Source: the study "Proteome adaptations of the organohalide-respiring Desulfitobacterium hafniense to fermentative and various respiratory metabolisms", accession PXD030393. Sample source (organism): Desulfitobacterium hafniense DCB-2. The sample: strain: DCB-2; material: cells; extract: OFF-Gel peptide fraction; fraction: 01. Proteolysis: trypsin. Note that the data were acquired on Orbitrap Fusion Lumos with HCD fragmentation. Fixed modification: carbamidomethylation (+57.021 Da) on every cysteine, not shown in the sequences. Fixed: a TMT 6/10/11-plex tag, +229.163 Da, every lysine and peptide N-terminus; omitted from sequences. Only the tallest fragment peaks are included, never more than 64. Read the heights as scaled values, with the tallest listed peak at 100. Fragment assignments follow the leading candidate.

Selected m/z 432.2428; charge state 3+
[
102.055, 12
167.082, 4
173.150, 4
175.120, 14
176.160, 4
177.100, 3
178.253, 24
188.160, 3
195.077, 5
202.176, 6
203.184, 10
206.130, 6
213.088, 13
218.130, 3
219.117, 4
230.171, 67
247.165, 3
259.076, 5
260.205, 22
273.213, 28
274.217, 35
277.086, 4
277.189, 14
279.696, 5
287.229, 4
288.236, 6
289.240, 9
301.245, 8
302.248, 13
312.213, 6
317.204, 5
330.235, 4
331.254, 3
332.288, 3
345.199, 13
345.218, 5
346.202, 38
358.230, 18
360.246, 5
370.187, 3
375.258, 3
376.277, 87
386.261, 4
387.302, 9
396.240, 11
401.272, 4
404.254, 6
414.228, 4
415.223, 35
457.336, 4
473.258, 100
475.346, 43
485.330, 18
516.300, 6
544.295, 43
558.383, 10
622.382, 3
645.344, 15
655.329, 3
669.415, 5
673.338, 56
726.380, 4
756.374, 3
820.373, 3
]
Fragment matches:
y1	376.277
y2	475.346
y3	622.382
b1	358.230
b2	473.258
b3	544.295
b4	673.338
b5	820.373
y2-H2O	457.336
y3-CH4SO	558.383
b4-H2O	655.329
b5-CH4SO	756.374
a1	330.235
a3	516.300
a4	645.344
imm. E	102.055
tag ion	230.171
ID: QDAEM[+15.9949]VK - 99%
PTMs: oxidation on M5
Formula: C49[13C]8H97N11[15N]2O18S
Calculated mass: 1293.7004 Da
Mass error: +4.7 ppm
Backbone bonds with an ion: 6 of 6
Organism: Desulfitobacterium hafniense
Neutral mass: 1293.707 Da